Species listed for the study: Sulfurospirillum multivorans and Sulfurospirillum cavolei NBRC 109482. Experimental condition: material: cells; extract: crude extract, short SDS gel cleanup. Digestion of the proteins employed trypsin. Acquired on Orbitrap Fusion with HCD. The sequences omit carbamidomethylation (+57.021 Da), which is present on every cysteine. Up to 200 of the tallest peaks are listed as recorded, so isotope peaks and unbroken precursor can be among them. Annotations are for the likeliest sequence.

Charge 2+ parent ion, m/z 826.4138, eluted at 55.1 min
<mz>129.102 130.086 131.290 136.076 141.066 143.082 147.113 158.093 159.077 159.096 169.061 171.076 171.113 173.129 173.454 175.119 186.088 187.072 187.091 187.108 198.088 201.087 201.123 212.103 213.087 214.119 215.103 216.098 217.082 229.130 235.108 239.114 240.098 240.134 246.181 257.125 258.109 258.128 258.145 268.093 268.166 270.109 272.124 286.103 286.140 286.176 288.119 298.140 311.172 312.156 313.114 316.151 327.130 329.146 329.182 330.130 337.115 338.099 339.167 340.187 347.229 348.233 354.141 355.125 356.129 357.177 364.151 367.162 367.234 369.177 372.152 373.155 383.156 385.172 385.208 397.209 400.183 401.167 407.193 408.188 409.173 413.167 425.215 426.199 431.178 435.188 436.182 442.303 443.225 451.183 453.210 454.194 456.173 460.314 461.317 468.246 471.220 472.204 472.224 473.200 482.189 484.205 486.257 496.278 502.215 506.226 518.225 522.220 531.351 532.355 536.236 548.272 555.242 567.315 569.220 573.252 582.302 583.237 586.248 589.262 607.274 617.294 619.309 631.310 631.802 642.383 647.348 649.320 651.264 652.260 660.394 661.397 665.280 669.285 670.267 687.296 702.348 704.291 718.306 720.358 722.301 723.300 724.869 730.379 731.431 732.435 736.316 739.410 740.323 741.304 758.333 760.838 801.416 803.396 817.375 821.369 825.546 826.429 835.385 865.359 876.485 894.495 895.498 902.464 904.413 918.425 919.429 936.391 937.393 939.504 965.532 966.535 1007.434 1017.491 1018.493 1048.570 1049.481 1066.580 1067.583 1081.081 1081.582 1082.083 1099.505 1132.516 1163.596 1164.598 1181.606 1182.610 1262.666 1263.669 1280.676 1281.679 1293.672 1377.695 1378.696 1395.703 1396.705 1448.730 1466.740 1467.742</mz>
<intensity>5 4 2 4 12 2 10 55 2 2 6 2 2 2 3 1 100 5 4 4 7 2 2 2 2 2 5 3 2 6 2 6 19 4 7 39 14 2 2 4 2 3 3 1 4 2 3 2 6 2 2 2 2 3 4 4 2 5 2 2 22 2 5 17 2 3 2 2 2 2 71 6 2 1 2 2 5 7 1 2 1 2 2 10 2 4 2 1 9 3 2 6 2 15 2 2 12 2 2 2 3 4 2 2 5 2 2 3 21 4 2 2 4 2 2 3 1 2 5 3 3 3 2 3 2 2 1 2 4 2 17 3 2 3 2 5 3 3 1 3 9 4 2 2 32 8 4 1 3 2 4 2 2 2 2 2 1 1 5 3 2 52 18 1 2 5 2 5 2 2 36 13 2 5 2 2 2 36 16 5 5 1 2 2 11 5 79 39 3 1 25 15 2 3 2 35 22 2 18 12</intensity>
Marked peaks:
- 186.088: b2+
- 1181.606: y11+
- 372.152: b4+
- 158.093: a2+
- 894.495: y8+
- 257.125: b3+
- 1182.610: y11+ M+1
- 1066.580: y10+
- 965.532: y9+
- 1395.703: y13+
- 731.431: y7+
- 1280.676: y12+
- 347.229: y3+
- 1396.705: y13+ M+1
- 531.351: y5+
- 240.098: b3-NH3+
- 895.498: y8+ M+1
- 1466.740: y14+
- 355.125: b4-NH3+
- 660.394: y6+
- 1067.583: y10+ M+1
- 1281.679: y12+ M+1
- 460.314: y4+
- 258.109: internal AAD
- 966.535: y9+ M+1
- 471.220: b5+
- 1467.742: y14+ M+1
- 1163.596: y11-H2O+
- 147.113: y1+
- 443.225: a5+
- 732.435: y7+ M+1
- 401.167: internal ADVD
- 246.181: y2+
- 229.130: a3+
- 239.114: b3-H2O+
- 373.155: b4+ M+1
- 454.194: b5-NH3+
- 169.061: b2-NH3+
- 187.072: internal AD
- 215.103: internal DV
- 354.141: b4-H2O+
- 129.102: y1-H2O+
- 586.248: b6+
- 1164.598: y11-H2O+ M+1
- 687.296: b7+
- 286.140: internal ADV
- 187.108: internal DV-CO
- 136.076: immonium Y
- 758.333: b8+
- 130.086: y1-NH3+
- 187.091: b2+ M+1
- 330.130: internal DVD
- 532.355: y5+ M+1
- 435.188: internal AYAE
- 661.397: y6+ M+1
- 357.177: internal AADV
- 272.124: internal AEA
- 1377.695: y13-H2O+
- 270.109: internal DTA-H2O
- 288.119: internal DTA
- 740.323: b8-H2O+
- 451.183: internal DTAY
- 1262.666: y12-H2O+
- 669.285: b7-H2O+
- 1048.570: y10-H2O+
- 143.082: internal AA
- 258.128: b3+ M+1
- 461.317: y4+ M+1
- 1378.696: y13-H2O+ M+1
- 453.210: b5-H2O+
- 316.151: internal VDT
- 201.087: internal AE
- 217.082: internal DT
- 1448.730: y14-H2O+
- 159.077: internal AD-CO
- 741.304: b8-NH3+
- 431.178: internal DVDT
- 201.123: internal TV
- 348.233: y3+ M+1
- 876.485: y8-H2O+
- 364.151: internal YAE
- 670.267: b7-NH3+
- 268.166: internal ALT-H2O
- 472.224: b5+ M+1
- 298.140: internal VDT-H2O
- 159.096: a2+ M+1
- 385.208: internal AEAL
- 642.383: y6-H2O+
- 569.220: b6-NH3+
- 356.129: b4-NH3+ M+1
- 724.869: y14-H2O++
- 173.129: internal TV-CO
- 235.108: internal AY
- 286.176: internal ALT
- 407.193: internal TAYA
- 582.302: y11-H2O++
- 1263.669: y12-H2O+ M+1
- 442.303: y4-H2O+
Possible peptides:
#1 NAADVDTAYAEALTVK: 0.99
PTMs: none; Calculated mass: 1650.8101 Da; Backbone bonds with an ion: 14 of 15; Species: Sulfurospirillum multivorans; Neutral mass: 1650.813 Da; Order not shown by the fragments: N1-A2